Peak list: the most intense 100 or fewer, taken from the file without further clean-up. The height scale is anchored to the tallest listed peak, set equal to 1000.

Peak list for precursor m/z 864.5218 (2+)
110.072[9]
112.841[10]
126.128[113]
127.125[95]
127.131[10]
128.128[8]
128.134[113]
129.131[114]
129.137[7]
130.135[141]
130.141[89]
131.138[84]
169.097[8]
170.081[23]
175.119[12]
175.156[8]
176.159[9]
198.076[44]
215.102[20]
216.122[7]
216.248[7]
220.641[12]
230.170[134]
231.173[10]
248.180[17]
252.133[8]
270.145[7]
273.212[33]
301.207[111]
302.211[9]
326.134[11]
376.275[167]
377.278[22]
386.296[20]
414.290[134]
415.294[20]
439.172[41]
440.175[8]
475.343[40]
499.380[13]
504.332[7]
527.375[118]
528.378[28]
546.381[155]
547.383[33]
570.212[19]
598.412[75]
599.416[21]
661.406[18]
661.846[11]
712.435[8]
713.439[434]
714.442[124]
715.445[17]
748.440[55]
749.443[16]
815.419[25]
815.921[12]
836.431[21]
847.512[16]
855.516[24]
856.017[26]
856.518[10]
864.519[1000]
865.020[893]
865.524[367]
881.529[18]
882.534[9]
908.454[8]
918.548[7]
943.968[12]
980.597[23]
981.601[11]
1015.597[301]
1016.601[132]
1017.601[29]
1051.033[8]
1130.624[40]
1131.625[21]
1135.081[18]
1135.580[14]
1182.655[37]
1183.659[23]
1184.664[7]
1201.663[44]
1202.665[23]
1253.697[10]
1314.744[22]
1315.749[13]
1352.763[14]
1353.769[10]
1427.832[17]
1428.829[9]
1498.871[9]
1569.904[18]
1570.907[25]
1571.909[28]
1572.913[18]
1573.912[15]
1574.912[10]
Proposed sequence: [TMT6plex]-ALLADPAVSDAVK[TMT6plex] (confidence 99%)
Modified residues: a TMT 6/10/11-plex tag on the N-terminus and a TMT 6/10/11-plex tag on K13
Chemical formula: C72[13C]8H136N16[15N]2O23
Calculated mass: 1727.0235 Da
Backbone bonds with an ion: 12 of 12
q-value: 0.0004
Neutral mass: 1727.029 Da
Peptide ends: one end was not made by the enzyme
Residues the ladder does not order: none
Peaks accounted for:
m/z 126.128: reporter
m/z 127.125: reporter
m/z 127.131: reporter
m/z 128.128: reporter
m/z 128.134: reporter
m/z 129.131: reporter
m/z 129.137: reporter
m/z 130.135: reporter
m/z 130.141: reporter
m/z 131.138: reporter
m/z 169.097: internal PA
m/z 230.170: intact tag
m/z 231.173: intact tag isotope
m/z 273.212: a1
m/z 301.207: b1
m/z 302.211: b1 isotope
m/z 376.275: y1
m/z 377.278: y1 isotope
m/z 386.296: a2
m/z 414.290: b2
m/z 415.294: b2 isotope
m/z 475.343: y2
m/z 499.380: a3
m/z 527.375: b3
m/z 528.378: b3 isotope
m/z 546.381: y3
m/z 547.383: y3 isotope
m/z 598.412: b4
m/z 599.416: b4 isotope
m/z 661.406: y4
m/z 713.439: b5
m/z 714.442: b5 isotope
m/z 715.445: b5 2nd isotope
m/z 748.440: y5
m/z 749.443: y5 isotope
m/z 847.512: y6
m/z 855.516: precursor-H2O(2+)
m/z 856.017: precursor-H2O(2+) isotope
m/z 856.518: precursor-H2O(2+) 2nd isotope
m/z 864.519: precursor(2+)
m/z 865.020: precursor(2+) isotope
m/z 865.524: precursor(2+) 2nd isotope
m/z 881.529: b7
m/z 882.534: b7 isotope
m/z 918.548: y7
m/z 980.597: b8
m/z 981.601: b8 isotope
m/z 1015.597: y8
m/z 1016.601: y8 isotope
m/z 1017.601: y8 2nd isotope
m/z 1130.624: y9
m/z 1131.625: y9 isotope
m/z 1182.655: b10
m/z 1183.659: b10 isotope
m/z 1184.664: b10 2nd isotope
m/z 1201.663: y10
m/z 1202.665: y10 isotope
m/z 1253.697: b11
m/z 1314.744: y11
m/z 1315.749: y11 isotope
m/z 1352.763: b12
m/z 1353.769: b12 isotope
m/z 1427.832: y12
m/z 1428.829: y12 isotope

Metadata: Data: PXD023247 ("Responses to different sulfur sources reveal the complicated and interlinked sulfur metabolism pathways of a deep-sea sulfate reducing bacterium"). The sample derives from Oceanidesulfovibrio marinus. Recorded for this sample: run type: fraction series; strain: CS1; material: cells. Digestion was done with trypsin. MS/MS on Q Exactive Plus, fragmentation by HCD.